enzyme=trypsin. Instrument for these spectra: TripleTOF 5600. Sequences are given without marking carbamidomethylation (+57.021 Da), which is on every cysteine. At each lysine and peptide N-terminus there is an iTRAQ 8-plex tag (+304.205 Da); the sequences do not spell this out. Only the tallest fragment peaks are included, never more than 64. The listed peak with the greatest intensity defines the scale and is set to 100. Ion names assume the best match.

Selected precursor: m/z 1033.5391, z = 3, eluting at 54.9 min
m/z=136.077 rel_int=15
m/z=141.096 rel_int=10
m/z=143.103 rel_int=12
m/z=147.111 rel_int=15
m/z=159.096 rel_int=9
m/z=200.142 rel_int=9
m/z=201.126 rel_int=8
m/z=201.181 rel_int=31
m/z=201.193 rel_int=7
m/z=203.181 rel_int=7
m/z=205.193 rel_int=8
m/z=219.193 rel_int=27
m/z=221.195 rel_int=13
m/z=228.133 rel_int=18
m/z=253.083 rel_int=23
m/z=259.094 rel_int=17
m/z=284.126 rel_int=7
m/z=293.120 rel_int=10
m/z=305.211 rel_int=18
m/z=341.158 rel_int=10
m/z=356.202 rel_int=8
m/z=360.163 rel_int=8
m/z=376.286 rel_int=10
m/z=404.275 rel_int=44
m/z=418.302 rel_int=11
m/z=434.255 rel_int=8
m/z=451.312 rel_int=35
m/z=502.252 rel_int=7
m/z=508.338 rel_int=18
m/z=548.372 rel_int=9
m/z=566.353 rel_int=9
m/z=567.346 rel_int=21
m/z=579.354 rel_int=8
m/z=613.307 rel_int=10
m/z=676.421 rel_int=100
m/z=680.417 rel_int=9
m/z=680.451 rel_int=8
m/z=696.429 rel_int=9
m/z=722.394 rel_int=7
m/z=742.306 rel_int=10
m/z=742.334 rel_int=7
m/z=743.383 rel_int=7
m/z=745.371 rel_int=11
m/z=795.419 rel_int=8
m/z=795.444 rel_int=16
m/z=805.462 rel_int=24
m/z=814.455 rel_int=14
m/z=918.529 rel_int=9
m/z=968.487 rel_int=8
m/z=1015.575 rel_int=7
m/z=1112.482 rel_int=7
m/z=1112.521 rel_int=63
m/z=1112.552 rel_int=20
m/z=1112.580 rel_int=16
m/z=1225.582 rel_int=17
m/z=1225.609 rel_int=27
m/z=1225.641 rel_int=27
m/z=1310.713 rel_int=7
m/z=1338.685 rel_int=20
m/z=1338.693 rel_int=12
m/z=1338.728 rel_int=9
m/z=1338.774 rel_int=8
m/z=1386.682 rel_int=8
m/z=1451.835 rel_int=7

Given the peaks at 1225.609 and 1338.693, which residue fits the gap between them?
Subtraction gives 113.084, which matches the residue mass of leucine or isoleucine (L/I) (113.084).

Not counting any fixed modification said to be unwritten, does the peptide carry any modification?
Yes. To be listed: deamidation on N4.

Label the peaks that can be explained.
  451.312 y1
  508.338 y2
  676.421 y4
  805.462 y5
  404.275 b1
  680.417 b3
  795.444 b4
  1112.521 b7
  1225.609 b8
  1338.693 b9
  376.286 a1
  305.211 intact tag

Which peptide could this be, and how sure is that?
- VYLN[Deamidated]SDDLLLNLQEMNLEPAGK: 99%

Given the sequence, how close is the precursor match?
The calculated m/z is 1033.5562, so the error is -16.5 ppm.

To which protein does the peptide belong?
Prohibitin (Ahy_B03g067571, A0A445A755), residues 265 to 286; the same sequence is also encoded elsewhere (other genes: 1).